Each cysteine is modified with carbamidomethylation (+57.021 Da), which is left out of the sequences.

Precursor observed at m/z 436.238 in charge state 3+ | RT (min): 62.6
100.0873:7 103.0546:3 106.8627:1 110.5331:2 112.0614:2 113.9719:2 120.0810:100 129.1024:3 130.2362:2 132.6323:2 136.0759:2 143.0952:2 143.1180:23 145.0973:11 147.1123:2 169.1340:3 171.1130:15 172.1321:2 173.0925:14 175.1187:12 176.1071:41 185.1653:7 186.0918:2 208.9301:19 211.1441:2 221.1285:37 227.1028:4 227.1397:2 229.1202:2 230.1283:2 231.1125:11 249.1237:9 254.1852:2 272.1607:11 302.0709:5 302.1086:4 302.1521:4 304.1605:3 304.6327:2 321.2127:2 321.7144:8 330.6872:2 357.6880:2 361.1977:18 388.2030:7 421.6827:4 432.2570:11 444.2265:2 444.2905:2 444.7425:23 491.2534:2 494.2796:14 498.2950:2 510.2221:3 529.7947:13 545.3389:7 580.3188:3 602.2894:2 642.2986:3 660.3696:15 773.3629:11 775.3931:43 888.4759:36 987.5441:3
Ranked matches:
* FTAVIDDIKER: 99%
Modifications: none | Elemental formula: C58H95N15O19 | Monoisotopic mass: 1305.6929 Da | Backbone bonds with an ion: 10 of 10 | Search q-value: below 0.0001 | From protein: Protein translocase subunit SecA (secA, A0A3Q8C8Y9) | Residues the ladder does not order: none
Peak labels:
100.0873 7 n/a
103.0546 3 n/a
106.8627 1 n/a
110.5331 2 n/a
112.0614 2 n/a
113.9719 2 n/a
120.0810 100 imm F
129.1024 3 n/a
130.2362 2 n/a
132.6323 2 n/a
136.0759 2 n/a
143.0952 2 n/a
143.1180 23 AV-CO internal
145.0973 11 TA-CO internal
147.1123 2 n/a
169.1340 3 n/a
171.1130 15 AV internal
172.1321 2 n/a
173.0925 14 TA internal
175.1187 12 y1
176.1071 41 n/a
185.1653 7 n/a
186.0918 2 n/a
208.9301 19 n/a
211.1441 2 n/a
221.1285 37 a2
227.1028 4 n/a
227.1397 2 n/a
229.1202 2 ID internal
230.1283 2 n/a
231.1125 11 b2-H2O
249.1237 9 b2
254.1852 2 n/a
272.1607 11 TAV internal
302.0709 5 n/a
302.1086 4 n/a
302.1521 4 b3-H2O
304.1605 3 y2
304.6327 2 n/a
321.2127 2 n/a
321.7144 8 n/a
330.6872 2 y5 2+
357.6880 2 n/a
361.1977 18 n/a
388.2030 7 y6 2+
421.6827 4 n/a
432.2570 11 y3
444.2265 2 n/a
444.2905 2 n/a
444.7425 23 y7 2+
491.2534 2 n/a
494.2796 14 y8 2+
498.2950 2 n/a
510.2221 3 n/a
529.7947 13 y9 2+
545.3389 7 y4
580.3188 3 y10 2+
602.2894 2 n/a
642.2986 3 n/a
660.3696 15 y5
773.3629 11 n/a
775.3931 43 y6
888.4759 36 y7
987.5441 3 y8

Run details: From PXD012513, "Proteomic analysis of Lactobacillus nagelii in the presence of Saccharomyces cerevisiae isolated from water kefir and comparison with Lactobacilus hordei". The sample: organism: Liquorilactobacillus hordei; strain: TMW 1.1822; material: whole culture cells; treatment: none (single culture); time: 10 hour; medium: water kefir medium. For digestion, trypsin was used. MS2 spectra: HCD, acquired on Q Exactive HF.